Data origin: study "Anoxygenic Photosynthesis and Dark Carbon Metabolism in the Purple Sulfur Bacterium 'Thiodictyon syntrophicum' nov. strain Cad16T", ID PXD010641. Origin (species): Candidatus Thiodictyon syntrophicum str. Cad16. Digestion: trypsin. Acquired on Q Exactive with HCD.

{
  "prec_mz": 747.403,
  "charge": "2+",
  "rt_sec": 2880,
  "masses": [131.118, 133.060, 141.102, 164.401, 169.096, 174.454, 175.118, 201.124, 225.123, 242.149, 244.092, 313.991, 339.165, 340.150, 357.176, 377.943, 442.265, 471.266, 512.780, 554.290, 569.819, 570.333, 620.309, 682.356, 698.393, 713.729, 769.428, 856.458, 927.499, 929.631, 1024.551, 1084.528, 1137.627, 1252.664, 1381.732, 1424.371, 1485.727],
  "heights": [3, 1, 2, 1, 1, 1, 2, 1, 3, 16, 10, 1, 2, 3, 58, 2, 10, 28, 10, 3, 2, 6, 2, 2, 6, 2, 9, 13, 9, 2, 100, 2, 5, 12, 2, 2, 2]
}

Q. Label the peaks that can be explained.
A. y1 +R (175.118) | y5 (471.266) | y6 +V (570.333) | y7 +Q (698.393) | y8 +A (769.428) | y9 +S (856.458) | y10 +A (927.499) | y11 +P (1024.551) | y11++ (512.780) | y12 +L (1137.627) | y13 +D (1252.664) | b2 +LQ (242.149) | b3 +D (357.176) | y14-NH3++ (682.356) | b2-NH3 (225.123) | b3-H2O (339.165) | b3-NH3 (340.150) | int. PA-CO (141.102) | int. PA (169.096) | int. QD (244.092) | int. PASAQV (554.290)

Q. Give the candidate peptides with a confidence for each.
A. LQDLPASAQVPGAAR
Assignment confidence: 90%

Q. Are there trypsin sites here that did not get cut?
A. It has none.

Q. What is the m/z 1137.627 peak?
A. For m/z 1137.627, the assignment is y12: the last 12 residues (LPASAQVPGAAR), charge 1+.

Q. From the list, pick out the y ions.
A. y1, y5, y6, y7, y8, y9, y10, y11, y12 and y13.

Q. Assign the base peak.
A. The ion y11 gives the peak at m/z 1024.551; it corresponds to the last 11 residues (PASAQVPGAAR), charge 1+.